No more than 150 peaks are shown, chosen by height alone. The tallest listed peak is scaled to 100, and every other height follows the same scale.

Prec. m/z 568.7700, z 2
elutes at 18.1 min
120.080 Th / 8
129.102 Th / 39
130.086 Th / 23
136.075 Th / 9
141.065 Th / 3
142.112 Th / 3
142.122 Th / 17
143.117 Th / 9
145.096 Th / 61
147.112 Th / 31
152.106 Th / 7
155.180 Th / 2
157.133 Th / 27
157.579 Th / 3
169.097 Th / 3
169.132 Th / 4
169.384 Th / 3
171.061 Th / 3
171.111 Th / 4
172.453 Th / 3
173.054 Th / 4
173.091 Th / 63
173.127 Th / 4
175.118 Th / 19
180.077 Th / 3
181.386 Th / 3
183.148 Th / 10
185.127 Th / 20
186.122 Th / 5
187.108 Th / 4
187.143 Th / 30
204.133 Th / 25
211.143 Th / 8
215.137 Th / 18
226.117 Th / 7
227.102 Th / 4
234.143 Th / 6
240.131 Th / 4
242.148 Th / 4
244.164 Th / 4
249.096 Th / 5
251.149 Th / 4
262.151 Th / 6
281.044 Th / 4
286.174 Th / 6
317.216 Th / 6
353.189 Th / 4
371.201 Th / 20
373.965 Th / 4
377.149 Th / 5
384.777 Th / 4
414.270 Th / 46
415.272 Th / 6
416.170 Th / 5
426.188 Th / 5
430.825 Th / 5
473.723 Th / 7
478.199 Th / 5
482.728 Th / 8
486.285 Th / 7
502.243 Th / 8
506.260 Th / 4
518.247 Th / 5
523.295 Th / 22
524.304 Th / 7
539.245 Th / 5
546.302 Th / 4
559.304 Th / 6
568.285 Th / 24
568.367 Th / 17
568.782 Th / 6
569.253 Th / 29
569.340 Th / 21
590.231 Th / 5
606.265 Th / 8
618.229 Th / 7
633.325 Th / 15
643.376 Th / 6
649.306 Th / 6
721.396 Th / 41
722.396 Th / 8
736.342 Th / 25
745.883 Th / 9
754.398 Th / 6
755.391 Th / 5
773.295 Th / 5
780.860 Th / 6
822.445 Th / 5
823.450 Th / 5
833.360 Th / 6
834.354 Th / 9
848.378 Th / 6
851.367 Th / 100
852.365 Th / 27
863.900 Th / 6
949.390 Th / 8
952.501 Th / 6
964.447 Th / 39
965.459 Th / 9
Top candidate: TALN(deam)SFMHSK (prob. 0.99)
Molecular formula: C49H77N13O16S
Theoretical neutral mass: 1135.5332 Da
Matched intensity: 46%
Cleavages seen: 9 of 9
From protein: Ribosome quality control complex subunit NEMF (NEMF, O60524)
Protein's organism: Homo sapiens
Measured neutral mass: 1135.525 Da
Matched peaks: y7+ 851.37, b2+ 173.09, a2+ 145.10, y1-H2O+ 129.10, y8+ 964.45, y1+ 147.11, y7+ isotope 852.37, internal AL-CO 157.13, y6+ 736.34, y1-NH3+ 130.09, y3+ 371.20, internal AL 185.13, y8+ isotope 965.46, imm(F) 120.08, y8++ 482.73, y4+ 502.24, y8-H2O++ 473.72, y7-H2O+ 833.36, y5+ 649.31, y2+ 234.14, b3+ 286.17, y7++ 426.19, internal FMH 416.17, y9++ 518.25, y3-H2O+ 353.19

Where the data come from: Sample origin: Homo sapiens. Enzyme used for proteolysis: trypsin. Frag. method: HCD.